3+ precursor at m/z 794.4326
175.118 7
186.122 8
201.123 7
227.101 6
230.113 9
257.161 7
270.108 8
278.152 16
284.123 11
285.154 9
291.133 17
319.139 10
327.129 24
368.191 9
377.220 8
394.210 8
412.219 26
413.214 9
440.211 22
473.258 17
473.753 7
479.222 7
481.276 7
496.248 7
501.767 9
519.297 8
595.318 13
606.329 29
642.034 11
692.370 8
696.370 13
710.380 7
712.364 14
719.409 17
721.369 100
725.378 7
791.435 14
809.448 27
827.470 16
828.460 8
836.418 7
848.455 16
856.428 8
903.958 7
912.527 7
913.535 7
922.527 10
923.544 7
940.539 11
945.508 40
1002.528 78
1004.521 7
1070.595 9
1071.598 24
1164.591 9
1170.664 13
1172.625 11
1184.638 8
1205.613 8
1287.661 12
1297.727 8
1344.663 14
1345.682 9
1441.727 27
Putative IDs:
1) AGGVQTVTLIPGDGIGPEISAAVMK (prob. 99%)
Molecular formula: C104H177N27O34S | Cleavages seen: 15 of 24 | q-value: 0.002 | Source protein: Isocitrate dehydrogenase [NAD] subunit, mitochondrial (IDH3A, A0A8C0MAD2) | Precursor neutral mass: 2380.276 Da | Stretches of unproven order: A1-V4, T6-L9, G14-I15, M24-K25
Peak identities: internal TV (201.123), internal PE (227.101), internal QT (230.113), a4 (257.161), internal PGD (270.108), y2 (278.152), internal GPE (284.123), b4 (285.154), internal PGDG (327.129), y3 (377.220), b5 (413.214), internal PGDGI (440.211), y9++ (473.258), b6-H2O (496.248), y10++ (501.767), y5 (519.297), b7-H2O (595.318), y6 (606.329), b8-H2O (696.370), y15-H2O++ (712.364), y7 (719.409), y15++ (721.369), b9-H2O (809.448), b9 (827.470), y8 (848.455), b10-H2O (922.527), b10 (940.539), y9 (945.508), y10 (1002.528), y12 (1172.625), y13 (1287.661), y14 (1344.663), y15 (1441.727)

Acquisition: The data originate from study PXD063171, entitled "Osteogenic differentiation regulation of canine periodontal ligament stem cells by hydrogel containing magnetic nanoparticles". Source species: Canis lupus lupus. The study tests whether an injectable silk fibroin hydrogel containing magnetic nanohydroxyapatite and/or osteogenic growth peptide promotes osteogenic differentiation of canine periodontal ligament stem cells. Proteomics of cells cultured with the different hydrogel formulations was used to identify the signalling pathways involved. Sample details: material: periodontal ligament stem cells. Protease: trypsin. MS instrument: Q Exactive.